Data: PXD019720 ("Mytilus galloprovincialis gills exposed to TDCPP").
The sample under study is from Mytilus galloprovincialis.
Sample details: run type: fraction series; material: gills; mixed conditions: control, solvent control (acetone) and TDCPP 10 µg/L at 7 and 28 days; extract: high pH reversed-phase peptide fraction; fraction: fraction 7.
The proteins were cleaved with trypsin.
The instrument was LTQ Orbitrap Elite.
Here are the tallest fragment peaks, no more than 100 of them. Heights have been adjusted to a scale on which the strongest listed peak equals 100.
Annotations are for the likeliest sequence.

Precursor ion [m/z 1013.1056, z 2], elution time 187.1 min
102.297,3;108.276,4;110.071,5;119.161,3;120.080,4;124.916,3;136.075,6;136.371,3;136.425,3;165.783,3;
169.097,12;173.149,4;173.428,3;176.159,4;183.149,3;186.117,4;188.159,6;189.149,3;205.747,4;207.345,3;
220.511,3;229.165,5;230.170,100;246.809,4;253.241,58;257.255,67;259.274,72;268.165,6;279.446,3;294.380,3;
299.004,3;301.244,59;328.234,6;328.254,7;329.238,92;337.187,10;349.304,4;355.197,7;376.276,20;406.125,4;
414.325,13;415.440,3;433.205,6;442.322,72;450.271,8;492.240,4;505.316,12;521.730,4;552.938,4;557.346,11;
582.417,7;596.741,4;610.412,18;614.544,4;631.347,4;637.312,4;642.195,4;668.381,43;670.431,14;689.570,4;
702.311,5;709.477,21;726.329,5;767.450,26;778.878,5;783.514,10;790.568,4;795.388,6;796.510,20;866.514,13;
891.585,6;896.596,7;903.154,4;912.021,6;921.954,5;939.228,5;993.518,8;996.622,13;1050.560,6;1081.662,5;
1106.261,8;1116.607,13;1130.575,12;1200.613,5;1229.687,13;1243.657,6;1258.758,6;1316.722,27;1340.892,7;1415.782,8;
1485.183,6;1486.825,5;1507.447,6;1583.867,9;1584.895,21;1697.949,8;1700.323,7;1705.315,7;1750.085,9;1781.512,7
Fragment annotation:
376.276 y(1)
505.316 y(2)
668.381 y(3)
767.450 y(4)
866.514 y(5)
1116.607 y(7)
1229.687 y(8)
1316.722 y(9)
1415.782 y(10)
1486.825 y(11)
1583.867 y(12)
329.238 b(1)
442.322 b(2)
610.412 b(4)
709.477 b(5)
796.510 b(6)
996.622 b(8)
1258.758 b(10)
891.585 b(7)-H2O
301.244 a(1)
414.325 a(2)
582.417 a(4)
169.097 internal-PA
268.165 internal-PAV
355.197 internal-PAVS
136.075 imm(Y)
230.170 intact tag
Ranked matches: {"[+229.1629]-VLPAVSISYVVYEK[+229.1629]": "very strong"}
Modifications: a TMT 6/10/11-plex tag on the N-terminus and a TMT 6/10/11-plex tag on K14 | Elemental formula: C91[13C]8H159N17[15N]2O25 | Calculated mass: 2024.1964 Da | Error: +0.1 ppm | Intensity explained: 53% | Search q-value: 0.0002 | From protein: Protein crumbs (MGAL_10B074294, A0A8B6GB06) | Order taken from the database: none
Looks chimeric with: [+229.1629]-VIDLLLHMNK[+229.1629]VDSA (2+), giving b(3) 557.346, b(4) 670.431, b(5) 783.514, b(6) 896.596, y(7) 993.518, y(8) 1130.575, y(9) 1243.657